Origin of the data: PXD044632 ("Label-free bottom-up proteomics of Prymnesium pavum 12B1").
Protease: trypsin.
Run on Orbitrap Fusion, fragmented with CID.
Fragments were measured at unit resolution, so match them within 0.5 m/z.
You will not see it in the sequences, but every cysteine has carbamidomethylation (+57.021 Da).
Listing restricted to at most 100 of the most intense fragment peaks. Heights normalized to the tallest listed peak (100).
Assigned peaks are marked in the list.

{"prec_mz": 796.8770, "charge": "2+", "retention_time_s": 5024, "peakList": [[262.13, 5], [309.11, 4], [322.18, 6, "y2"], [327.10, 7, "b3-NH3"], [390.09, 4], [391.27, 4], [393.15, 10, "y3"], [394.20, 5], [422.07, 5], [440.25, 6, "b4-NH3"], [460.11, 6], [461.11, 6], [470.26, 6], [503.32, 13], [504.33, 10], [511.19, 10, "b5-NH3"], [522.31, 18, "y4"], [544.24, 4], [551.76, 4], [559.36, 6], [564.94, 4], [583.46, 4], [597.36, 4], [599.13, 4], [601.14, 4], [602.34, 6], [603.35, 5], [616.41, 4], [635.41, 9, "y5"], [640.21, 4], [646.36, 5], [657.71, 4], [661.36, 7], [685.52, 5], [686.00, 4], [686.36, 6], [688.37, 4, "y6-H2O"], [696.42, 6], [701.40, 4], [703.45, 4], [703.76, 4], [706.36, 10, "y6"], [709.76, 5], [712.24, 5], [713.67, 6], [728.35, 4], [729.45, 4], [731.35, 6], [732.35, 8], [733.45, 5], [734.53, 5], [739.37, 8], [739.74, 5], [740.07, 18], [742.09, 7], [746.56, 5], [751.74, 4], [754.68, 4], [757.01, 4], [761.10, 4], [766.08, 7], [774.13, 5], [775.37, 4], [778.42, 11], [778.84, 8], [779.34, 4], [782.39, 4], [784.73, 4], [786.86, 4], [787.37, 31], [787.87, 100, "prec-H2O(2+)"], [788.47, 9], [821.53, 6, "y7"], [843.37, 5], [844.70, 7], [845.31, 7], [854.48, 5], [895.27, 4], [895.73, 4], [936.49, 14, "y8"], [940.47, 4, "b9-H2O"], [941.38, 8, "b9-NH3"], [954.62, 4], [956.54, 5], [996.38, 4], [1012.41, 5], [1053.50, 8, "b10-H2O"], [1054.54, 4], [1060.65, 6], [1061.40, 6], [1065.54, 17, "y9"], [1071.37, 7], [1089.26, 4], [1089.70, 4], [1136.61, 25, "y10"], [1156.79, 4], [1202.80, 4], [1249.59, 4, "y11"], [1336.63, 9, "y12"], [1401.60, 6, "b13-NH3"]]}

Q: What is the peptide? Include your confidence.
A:
1) QQSLAEDDAIEAFR	secure

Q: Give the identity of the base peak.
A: The peak at m/z 787.87 comes from prec-H2O(2+), that is, the whole peptide after loss of water.